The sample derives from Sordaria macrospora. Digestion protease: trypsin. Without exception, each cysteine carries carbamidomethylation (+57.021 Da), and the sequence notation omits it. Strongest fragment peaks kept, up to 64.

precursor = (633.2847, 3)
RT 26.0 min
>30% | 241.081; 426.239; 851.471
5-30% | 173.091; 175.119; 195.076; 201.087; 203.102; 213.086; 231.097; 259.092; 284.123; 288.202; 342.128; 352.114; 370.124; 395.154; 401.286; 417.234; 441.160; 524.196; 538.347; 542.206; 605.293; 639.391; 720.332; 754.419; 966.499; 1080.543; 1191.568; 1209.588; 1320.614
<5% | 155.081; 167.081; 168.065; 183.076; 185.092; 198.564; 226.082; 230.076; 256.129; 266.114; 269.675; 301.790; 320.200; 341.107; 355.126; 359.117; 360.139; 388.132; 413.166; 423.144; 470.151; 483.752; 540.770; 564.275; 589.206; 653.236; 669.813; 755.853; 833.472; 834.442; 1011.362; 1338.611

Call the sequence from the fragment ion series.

The precursor ion at m/z 633.2847 carries charge 3+, so its neutral mass is 1896.832 Da.

y series (read from the C-terminus; start 19.018, water plus a proton):
y1 175.119: +156.101 = R
y2 288.202: +113.083 = L/I
y3 401.286: +113.084 = L/I
y4 538.347: +137.061 = H
y5 639.391: +101.044 = T
y6 754.419: +115.028 = D
y7 851.471: +97.052 = P
y8 966.499: +115.028 = D
y9 1080.543: +114.044 = N
y10 1209.588: +129.045 = E
y11 1338.611: +129.023 = E
Taking the last y ion from MH+ leaves 559.23 = a gap, left open

With a proton (1.007) as the starting point, the b ladder from the N-terminus reads:
b2 259.092: +258.085 = possibly E + E
b3 388.132: +129.040 = E

Between the cleavages of b 388.132 and y 1338.611, by the precursor mass: 172.10 = possibly A + T

From these steps alone: <258.085>E<172.10>EENDPDTHLLR. L = Leu or Ile.

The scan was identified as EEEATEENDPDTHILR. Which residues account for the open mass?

Gap 258.085 -> EE (258.085)
Gap 172.10 -> AT (172.085)
Whole peptide: calculated 1896.834 Da, measured 1896.832.

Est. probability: 99%
Annotated peaks: internal AT-H2O at 155.08, internal AT at 173.09, y1 at 175.12, internal EA-H2O at 183.08, internal DP-CO at 185.09, internal EA at 201.09, internal DP at 213.09, internal ND at 230.08, a2 at 231.10, b2-H2O at 241.08, b2 at 259.09, y4++ at 269.68, y2 at 288.20, y5++ at 320.20, internal END-H2O at 341.11, internal END at 359.12, a3 at 360.14, b3-H2O at 370.12, b3 at 388.13, y3 at 401.29, y7-H2O++ at 417.23, y7++ at 426.24, b4-H2O at 441.16, y8++ at 483.75, y4 at 538.35, y9++ at 540.77, b5-H2O at 542.21, internal PDTHI at 564.28, y10++ at 605.29, y5 at 639.39, y11++ at 669.81, y12++ at 720.33, y6 at 754.42, y13++ at 755.85, y7-H2O at 833.47, y7-NH3 at 834.44, y7 at 851.47, y8 at 966.50, y9 at 1080.54, y10-H2O at 1191.57, y10 at 1209.59, y11-H2O at 1320.61, y11 at 1338.61